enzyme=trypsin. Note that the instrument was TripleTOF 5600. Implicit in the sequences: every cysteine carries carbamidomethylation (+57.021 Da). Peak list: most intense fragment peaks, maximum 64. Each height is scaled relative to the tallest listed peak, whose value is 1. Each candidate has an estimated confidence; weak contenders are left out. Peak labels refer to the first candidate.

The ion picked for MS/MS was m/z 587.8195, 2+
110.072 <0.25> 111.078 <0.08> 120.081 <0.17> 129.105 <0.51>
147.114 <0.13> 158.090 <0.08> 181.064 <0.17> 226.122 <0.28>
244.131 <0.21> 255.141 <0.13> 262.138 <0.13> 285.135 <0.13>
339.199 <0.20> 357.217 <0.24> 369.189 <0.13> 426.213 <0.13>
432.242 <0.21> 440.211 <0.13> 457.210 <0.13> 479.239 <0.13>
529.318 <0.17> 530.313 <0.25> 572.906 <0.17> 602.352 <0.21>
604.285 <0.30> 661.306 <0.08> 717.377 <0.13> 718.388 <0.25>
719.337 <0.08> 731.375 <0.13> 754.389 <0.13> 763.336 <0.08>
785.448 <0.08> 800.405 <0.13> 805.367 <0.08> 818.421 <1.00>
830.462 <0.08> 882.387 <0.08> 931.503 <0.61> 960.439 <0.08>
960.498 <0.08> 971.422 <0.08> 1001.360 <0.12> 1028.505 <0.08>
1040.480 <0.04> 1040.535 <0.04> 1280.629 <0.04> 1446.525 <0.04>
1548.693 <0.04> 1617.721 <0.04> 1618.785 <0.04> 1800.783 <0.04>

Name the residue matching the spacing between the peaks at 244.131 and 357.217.
The match is leucine or isoleucine (L/I): gap 113.086, residue mass 113.084.

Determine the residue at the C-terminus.
That is lysine (K).

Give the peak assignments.
147.114 y1 +K, 262.138 y2 +D, 432.242 y4 +GL, 602.352 y6 +GL, 818.421 y8 +SE, 931.503 y9 +I, 530.313 y10++ +K, 244.131 b2 +DK, 357.217 b3 +I, 800.405 b8, 226.122 b2-H2O, 339.199 b3-H2O

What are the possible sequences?
DKISEGLGLDK, near certain, 99%

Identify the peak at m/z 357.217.
m/z 357.217 = b3; the first 3 residues (DKI), charge 1+.